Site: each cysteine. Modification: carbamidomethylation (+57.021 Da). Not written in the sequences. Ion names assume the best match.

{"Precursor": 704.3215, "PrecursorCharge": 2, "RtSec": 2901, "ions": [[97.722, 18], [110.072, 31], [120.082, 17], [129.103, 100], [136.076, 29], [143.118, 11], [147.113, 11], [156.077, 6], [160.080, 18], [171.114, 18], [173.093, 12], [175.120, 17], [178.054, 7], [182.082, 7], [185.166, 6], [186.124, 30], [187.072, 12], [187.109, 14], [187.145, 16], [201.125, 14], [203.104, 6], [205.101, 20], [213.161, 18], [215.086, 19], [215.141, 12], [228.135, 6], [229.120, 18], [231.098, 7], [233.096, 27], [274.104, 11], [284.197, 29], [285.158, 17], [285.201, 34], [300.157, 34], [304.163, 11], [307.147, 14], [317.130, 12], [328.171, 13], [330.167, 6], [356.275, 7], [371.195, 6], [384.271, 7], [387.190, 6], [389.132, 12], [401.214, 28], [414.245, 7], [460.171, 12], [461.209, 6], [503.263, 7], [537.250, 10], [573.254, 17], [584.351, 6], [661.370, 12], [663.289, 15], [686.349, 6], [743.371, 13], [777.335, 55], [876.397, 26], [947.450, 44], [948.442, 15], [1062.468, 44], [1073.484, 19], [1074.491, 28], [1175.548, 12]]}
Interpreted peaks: 175.120: y1, 304.163: y2, 503.263: y4, 663.289: y5, 777.335: y6, 876.397: y7, 1062.468: y9, 1175.548: y10, 233.096: b2, 461.209: b4, 215.086: b2-H2O, 328.171: b3-H2O, 205.101: a2, 285.158: int(AVN), 300.157: int(IDA), 330.167: int(TID)
Best match: MTIDAVNCAQER
Match confidence: 0.90
Formula: C55H94N18O21S2
Calculated monoisotopic mass: 1406.6282 Da
Precursor error: +0.2 ppm
Share of listed intensity explained: 29%
Cleavages seen: 9 of 11
Protein match: Perilipin (NEMVEDRAFT_v1g237612, A7SZB9)
Neutral mass: 1406.628 Da
Residues whose order the peaks leave open: M1-T2, A9-Q10

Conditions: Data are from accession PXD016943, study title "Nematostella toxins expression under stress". The sample was sourced from Nematostella vectensis. Experimental condition: material: whole polyps (3 females pooled); strain: North Carolina population; treatment: control (20 °C, normal conditions). Proteolysis was carried out with trypsin. Run on Q Exactive, fragmented with HCD.